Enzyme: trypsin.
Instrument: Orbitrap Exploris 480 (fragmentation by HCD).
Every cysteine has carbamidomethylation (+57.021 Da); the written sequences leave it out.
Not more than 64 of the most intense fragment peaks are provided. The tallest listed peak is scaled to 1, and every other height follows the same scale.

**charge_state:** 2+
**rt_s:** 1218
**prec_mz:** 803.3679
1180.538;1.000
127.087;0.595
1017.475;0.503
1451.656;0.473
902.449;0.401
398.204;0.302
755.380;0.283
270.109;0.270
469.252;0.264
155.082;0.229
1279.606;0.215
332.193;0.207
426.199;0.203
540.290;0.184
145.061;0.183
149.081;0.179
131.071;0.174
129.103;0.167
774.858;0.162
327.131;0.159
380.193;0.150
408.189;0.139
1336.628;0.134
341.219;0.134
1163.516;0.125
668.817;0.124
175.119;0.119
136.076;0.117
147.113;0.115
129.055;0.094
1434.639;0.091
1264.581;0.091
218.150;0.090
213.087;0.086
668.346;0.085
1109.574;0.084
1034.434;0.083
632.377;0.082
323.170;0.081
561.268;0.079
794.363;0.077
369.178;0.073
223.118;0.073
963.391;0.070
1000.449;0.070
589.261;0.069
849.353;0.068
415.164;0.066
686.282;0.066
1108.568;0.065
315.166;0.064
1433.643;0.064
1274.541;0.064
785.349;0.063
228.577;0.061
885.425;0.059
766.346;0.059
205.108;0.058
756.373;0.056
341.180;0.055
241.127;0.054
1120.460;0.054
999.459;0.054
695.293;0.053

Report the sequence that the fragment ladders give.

From precursor m/z 803.3679 and charge 2+, the neutral mass comes to 1604.721 Da.

y ions, from the C-terminus, starting at water plus a proton (19.018):
y1 147.113: +128.095 = K
y2 218.150: +71.037 = A
y3 332.193: +114.043 = N
y4 469.252: +137.059 = H
y5 540.290: +71.038 = A
y6 668.346: +128.056 = Q
y7 755.380: +87.034 = S
y8 902.449: +147.069 = F
y9 1017.475: +115.026 = D
y10 1180.538: +163.063 = Y
y11 1279.606: +99.068 = V
y12 1336.628: +57.022 = G
y13 1451.656: +115.028 = perhaps D
Last y -> MH+ (whole peptide): 154.07 = a mass that would fit G + P

b ladder, starting at 1.007 for a proton, read from the N-terminus:
b2 155.082: +154.075 = a mass that would fit G + P
b3 270.109: +115.027 = perhaps D
b4 327.131: +57.022 = G
b5 426.199: +99.068 = V
b6 589.261: +163.062 = Y
b 1274.541: +685.280 = a gap, left open
MH+ less water exceeds the last b ion by 313.18, corresponding to a gap, left open

Partial sequence: <gap 154.075><gap 115.027>GVYDFSQAHNAK.

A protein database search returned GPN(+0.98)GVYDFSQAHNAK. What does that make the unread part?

Gap 154.075 -> GP (154.074)
Gap 115.027 -> N(+0.98) (115.027)
Its calculated mass is 1604.722 Da, and the precursor gives 1604.721.

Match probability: 0.99
Marked peaks: a2 (127.087), y1-H2O (129.103), Y immonium (136.076), y1 (147.113), b2 (155.082), internal-PN(+0.98) (213.087), y2 (218.150), b3 (270.109), y3-NH3 (315.166), b4 (327.131), y3 (332.193), internal-PN(+0.98)GV (369.178), a5 (398.204), b5-H2O (408.189), b5 (426.199), y4 (469.252), y5 (540.290), a6 (561.268), b6 (589.261), y6 (668.346), y12++ (668.817), b7-H2O (686.282), y7 (755.380), y14-NH3++ (766.346), y14++ (774.858), parent-H2O++ (794.363), y8-NH3 (885.425), y8 (902.449), y9-H2O (999.459), y9-NH3 (1000.449), y9 (1017.475), b11-NH3 (1120.460), y10-NH3 (1163.516), y10 (1180.538), b12 (1274.541), y11 (1279.606), y12 (1336.628), y13-H2O (1433.643), y13-NH3 (1434.639), y13 (1451.656)